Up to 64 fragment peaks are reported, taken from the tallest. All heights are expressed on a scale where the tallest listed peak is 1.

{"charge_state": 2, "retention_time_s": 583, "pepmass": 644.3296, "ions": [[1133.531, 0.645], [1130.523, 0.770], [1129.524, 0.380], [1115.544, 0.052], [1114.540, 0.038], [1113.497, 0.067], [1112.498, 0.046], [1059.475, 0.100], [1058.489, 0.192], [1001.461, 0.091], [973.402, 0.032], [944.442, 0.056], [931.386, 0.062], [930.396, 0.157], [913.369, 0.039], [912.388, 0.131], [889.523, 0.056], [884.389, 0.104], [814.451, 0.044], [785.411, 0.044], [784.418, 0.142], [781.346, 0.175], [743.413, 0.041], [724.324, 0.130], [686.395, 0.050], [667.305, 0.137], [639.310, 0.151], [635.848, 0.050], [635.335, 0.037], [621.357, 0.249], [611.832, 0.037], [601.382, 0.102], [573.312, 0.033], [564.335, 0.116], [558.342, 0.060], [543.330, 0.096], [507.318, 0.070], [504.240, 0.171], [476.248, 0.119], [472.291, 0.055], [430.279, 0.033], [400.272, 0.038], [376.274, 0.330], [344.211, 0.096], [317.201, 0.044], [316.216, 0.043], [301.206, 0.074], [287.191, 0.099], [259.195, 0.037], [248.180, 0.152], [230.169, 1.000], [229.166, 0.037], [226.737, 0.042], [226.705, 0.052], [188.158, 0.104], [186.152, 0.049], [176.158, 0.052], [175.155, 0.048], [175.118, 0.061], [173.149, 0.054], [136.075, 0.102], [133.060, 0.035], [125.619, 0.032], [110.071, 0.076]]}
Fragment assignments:
376.27 y1 +K(+229.16)
507.32 y2 +M
564.34 y3 +G
621.36 y4 +G
784.42 y5 +Y
944.44 y6 +C(+57.02)
1001.46 y7 +G
287.19 b1 +(+229.16)-G
344.21 b2 +G
504.24 b3 +C(+57.02)
667.31 b4 +Y
724.32 b5 +G
781.35 b6 +G
912.39 b7 +M
259.20 a1
316.22 a2
476.25 a3
639.31 a4
884.39 a7
136.08 imm Y
230.17 cleaved tag
785.41 y5 iso1
ID: (+229.16)-GGC(+57.02)YGGMK(+229.16)
Probability correct: 0.99
Modified residues: a TMT 6/10/11-plex tag on the N-terminus, carbamidomethylation on C3 and a TMT 6/10/11-plex tag on K8
Theoretical neutral mass: 1286.6517 Da
Precursor error: -5.5 ppm
Share of listed intensity explained: 46%
Cleavages seen: 7 of 7
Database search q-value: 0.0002
Measured neutral mass: 1286.645 Da

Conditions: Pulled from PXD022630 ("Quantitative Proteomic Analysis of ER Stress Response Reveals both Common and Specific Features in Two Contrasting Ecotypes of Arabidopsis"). The sample comes from Arabidopsis thaliana. Sample details: material: whole seedlings. Peptides were produced with trypsin as the protease. Acquisition details: instrument Q Exactive, fragmentation HCD.